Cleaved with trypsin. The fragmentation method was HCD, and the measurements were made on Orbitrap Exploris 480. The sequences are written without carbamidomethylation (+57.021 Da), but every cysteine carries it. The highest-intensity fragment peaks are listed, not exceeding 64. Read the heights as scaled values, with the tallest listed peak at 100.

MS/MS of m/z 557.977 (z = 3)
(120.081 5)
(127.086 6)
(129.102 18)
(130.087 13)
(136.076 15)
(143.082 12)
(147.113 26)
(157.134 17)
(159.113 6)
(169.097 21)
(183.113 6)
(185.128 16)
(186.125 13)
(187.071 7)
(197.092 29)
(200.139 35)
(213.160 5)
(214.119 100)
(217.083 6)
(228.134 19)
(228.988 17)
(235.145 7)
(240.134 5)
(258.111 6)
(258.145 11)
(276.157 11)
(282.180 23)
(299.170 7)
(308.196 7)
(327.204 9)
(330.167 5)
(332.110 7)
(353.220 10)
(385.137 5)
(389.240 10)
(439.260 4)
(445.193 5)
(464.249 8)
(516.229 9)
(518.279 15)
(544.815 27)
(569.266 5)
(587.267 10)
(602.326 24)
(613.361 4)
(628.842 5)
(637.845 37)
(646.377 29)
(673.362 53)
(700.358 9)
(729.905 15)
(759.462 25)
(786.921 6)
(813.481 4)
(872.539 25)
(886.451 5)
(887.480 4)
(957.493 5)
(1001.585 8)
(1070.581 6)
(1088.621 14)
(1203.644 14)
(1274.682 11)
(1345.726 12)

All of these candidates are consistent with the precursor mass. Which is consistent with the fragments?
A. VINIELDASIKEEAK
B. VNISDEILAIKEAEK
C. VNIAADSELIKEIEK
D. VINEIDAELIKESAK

C, namely VNIAADSELIKEIEK.

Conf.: almost certain
Peaks accounted for: y1+ = 147.113 | y2+ = 276.157 | y3+ = 389.240 | y4+ = 518.279 | y5+ = 646.377 | y6+ = 759.462 | y7+ = 872.539 | y8+ = 1001.585 | y9+ = 1088.621 | y9++ = 544.815 | y10+ = 1203.644 | y10++ = 602.326 | y11+ = 1274.682 | y11++ = 637.845 | y12+ = 1345.726 | y12++ = 673.362 | y13++ = 729.905 | y14++ = 786.921 | b2+ = 214.119 | b3+ = 327.204 | y1-H2O+ = 129.102 | y1-NH3+ = 130.087 | y2-H2O+ = 258.145 | y11-H2O++ = 628.842 | b2-NH3+ = 197.092 | a2+ = 186.125 | int. AA = 143.082 | int. IA-CO = 157.134 | int. IA = 185.128 | int. AD = 187.071 | int. NI-CO = 200.139 | int. SE = 217.083 | int. NI = 228.134 | int. NIA = 299.170 | int. SEL = 330.167 | int. DSE = 332.110 | int. DSEL = 445.193